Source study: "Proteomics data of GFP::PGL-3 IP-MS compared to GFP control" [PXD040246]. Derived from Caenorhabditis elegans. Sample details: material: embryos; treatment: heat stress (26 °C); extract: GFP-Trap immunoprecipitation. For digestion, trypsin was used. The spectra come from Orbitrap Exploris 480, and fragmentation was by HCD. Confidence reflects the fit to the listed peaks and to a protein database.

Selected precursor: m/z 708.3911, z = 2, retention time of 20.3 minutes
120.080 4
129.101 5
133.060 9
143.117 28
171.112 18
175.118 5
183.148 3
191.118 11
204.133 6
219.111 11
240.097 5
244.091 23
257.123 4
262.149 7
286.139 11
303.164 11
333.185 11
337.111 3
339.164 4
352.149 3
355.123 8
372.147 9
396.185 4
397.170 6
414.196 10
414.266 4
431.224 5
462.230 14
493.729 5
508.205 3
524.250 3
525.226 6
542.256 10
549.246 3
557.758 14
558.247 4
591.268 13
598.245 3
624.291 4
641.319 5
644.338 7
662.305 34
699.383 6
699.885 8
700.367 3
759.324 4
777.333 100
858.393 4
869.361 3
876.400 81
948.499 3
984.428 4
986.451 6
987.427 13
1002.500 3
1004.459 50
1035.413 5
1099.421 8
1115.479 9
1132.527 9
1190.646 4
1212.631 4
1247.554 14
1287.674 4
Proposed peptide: KPLESSSVSSPIGK [0.90]
Error: +0.6 ppm
Explained intensity: 8%
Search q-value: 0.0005
From protein: Protein ECT2 (ect-2, Q9U364)
Protein positions: 301-314
Species: Caenorhabditis elegans
Observed mass: 1414.768 Da
Ions assigned: y2 at 204.13, y4 at 414.27, y10 at 948.50, y12 at 1190.65, y13 at 1287.67, y13^2 at 644.34, b10 at 1002.50, b12 at 1212.63, y1-H2O at 129.10, prec-H2O^2 at 699.38, prec-NH3^2 at 699.89